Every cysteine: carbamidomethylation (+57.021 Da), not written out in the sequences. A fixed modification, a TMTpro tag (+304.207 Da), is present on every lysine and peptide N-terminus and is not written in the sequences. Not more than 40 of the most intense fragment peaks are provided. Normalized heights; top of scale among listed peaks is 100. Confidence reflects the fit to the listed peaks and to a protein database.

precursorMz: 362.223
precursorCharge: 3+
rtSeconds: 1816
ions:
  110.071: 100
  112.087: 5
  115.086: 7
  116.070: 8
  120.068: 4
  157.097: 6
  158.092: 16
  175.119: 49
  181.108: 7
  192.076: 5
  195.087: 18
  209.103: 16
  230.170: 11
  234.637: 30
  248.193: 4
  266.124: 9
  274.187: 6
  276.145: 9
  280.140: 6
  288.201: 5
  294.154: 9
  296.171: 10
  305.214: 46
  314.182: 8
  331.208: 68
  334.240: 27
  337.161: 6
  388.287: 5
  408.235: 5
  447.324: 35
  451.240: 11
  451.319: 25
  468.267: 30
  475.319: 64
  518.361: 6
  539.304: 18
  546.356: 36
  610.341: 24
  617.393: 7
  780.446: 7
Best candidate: GIAAHGVR
Match probability: 0.99
Mods: only the fixed ones
Chemical formula: C41[13C]7H82N14[15N]2O12
Matched intensity: 86%
Source protein: Integrator complex subunit 7 (Ints7, Q7TQK1)
Order not fixed by the main ion series: G1-I2
Fragment ions:
Imm-H	110.071
Imm-R-NH3	112.087
internal GV	157.097
y1-NH3	158.092
y1	175.119
internal AH-CO	181.108
internal HG	195.087
internal AH	209.103
y4 2+	234.637
internal AHG	266.124
y2	274.187
internal AAH	280.140
internal HGV	294.154
cleaved tag	305.214
y3-NH3	314.182
y3	331.208
a1	334.240
internal AAHG	337.161
a2	447.324
y4-NH3	451.240
y4	468.267
b2	475.319
a3	518.361
y5	539.304
b3	546.356
y6	610.341
b4	617.393

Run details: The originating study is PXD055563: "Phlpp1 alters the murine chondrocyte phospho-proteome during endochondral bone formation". Organism(s): Mus musculus. Conditions of this sample: material: chondrocytes; extract: total protein (unenriched); fraction: 03. Digested with trypsin. MS/MS acquired on Orbitrap Fusion Lumos.